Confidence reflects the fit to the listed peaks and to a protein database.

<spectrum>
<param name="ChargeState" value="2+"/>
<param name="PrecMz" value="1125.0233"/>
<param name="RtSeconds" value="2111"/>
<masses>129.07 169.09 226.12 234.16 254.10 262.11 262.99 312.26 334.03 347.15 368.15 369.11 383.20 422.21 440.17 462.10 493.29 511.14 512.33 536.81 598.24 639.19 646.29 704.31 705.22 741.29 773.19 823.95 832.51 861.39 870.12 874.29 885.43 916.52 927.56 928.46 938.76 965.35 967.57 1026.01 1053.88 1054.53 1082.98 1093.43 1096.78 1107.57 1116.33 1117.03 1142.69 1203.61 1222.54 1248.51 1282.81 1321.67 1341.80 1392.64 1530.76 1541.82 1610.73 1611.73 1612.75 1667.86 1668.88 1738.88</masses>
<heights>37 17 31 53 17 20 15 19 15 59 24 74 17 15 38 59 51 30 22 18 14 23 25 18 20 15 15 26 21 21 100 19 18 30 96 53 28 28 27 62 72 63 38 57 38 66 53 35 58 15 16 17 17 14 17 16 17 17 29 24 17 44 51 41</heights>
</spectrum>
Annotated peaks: y2 (234.16), y3 (347.15), y4 (462.10), y6 (705.22), y8 (965.35), y9 (1093.43), y13 (1610.73), y14 (1667.86), y15 (1738.88), y15++ (870.12), y16++ (927.56), y19++ (1053.88), b6 (511.14), b8 (639.19), y1-H2O (129.07), y10-H2O (1203.61), b6-H2O (493.29), a5 (368.15), precursor-H2O++ (1116.33), y13 isotope (1611.73), y14 isotope (1668.88)
Best hit: AAGPVDAGPEYQKEMNEDISK, probability 0.99
Formula: C95H149N25O36S; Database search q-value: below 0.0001; Neutral mass: 2248.032 Da; Order not fixed by the main ion series: G3-V5, P9-Q12, E14-M15, N16-E17, S20-K21

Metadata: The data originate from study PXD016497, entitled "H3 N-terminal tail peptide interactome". The sample analysed here came from Xenopus laevis. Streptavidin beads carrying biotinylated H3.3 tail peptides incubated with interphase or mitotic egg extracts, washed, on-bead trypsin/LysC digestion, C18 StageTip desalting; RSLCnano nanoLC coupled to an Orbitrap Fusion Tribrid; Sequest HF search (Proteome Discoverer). Sample details: material: egg extract; extract: biotinylated H3.3 N-terminal tail peptide pull-down, streptavidin beads. Enzymatic digestion was performed using trypsin. Fragmentation: HCD. Fragment tolerance: 0.5 m/z.